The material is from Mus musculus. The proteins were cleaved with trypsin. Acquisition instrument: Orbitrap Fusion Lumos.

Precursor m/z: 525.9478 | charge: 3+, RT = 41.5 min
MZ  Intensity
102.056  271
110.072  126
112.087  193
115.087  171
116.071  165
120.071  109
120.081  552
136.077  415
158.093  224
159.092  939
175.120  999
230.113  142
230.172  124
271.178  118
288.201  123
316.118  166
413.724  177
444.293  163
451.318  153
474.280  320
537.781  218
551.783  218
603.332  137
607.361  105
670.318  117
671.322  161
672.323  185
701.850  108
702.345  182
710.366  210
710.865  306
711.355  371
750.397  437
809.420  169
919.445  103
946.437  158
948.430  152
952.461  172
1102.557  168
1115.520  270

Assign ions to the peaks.
175.120 [y1+ +R], 288.201 [y2+ +L], 474.280 [y3+ +W], 603.332 [y4+ +E], 750.397 [y5+ +F], 952.461 [y7+ +SD], 1115.520 [y8+ +Y], 413.724 [b4++], 1102.557 [b6+ +FE], 551.783 [b6++], 158.093 [y1-NH3+], 271.178 [y2-NH3+], 607.361 [b2-NH3+], 809.420 [b4-NH3+], 102.056 [imm E], 112.087 [imm R-NH3], 120.081 [imm F], 136.077 [imm Y], 159.092 [imm W]

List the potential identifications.
[+304.2071]-RYSDFEWLR
ID confidence: 99%

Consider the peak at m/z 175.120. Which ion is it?
The peak at m/z 175.120 is assigned to y1+, which represents the last residue (R), charge 1+.